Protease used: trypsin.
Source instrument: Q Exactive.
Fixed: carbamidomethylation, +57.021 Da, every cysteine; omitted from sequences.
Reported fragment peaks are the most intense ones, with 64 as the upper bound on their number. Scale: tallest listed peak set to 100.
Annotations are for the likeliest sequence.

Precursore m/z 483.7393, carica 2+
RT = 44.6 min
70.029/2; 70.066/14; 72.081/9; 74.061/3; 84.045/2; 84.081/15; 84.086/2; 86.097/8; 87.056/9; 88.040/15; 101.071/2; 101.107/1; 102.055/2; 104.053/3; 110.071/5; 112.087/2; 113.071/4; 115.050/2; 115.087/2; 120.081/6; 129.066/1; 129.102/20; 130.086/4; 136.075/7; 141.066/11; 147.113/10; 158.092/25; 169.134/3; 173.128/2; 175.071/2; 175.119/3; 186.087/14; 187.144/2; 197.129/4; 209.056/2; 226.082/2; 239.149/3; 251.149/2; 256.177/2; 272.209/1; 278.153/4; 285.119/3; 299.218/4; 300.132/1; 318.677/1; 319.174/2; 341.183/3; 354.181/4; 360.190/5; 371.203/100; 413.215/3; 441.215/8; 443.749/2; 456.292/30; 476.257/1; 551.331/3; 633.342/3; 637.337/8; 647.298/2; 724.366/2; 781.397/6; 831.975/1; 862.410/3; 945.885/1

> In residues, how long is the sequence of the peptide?
9 residues.

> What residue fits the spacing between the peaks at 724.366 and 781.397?
Taking the difference yields 57.031, in agreement with glycine (G), residue mass 57.021.

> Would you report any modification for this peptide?
Negative.

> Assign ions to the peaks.
147.113 y1 +K; 278.153 y2 +M; 441.215 y3 +Y; 637.337 y5 +PV; 319.174 y5^2+; 724.366 y6 +S; 781.397 y7 +G; 186.087 b2 +NA; 129.102 y1-H2O; 130.086 y1-NH3; 226.082 b3-NH3; 87.056 a1; 158.092 a2; 341.183 internal GSPV; 360.190 internal PVY; 70.066 immonium P; 72.081 immonium V; 84.081 immonium K-NH3; 101.107 immonium K; 104.053 immonium M; 136.075 immonium Y

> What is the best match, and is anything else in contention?
- NAGSPVYMK	very strong

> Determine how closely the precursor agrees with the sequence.
The theoretical value, m/z 483.7393, yields a relative error of 0.0 ppm.

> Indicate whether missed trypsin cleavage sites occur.
No, none.

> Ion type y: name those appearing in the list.
y1, y2, y3, y5, y6 and y7.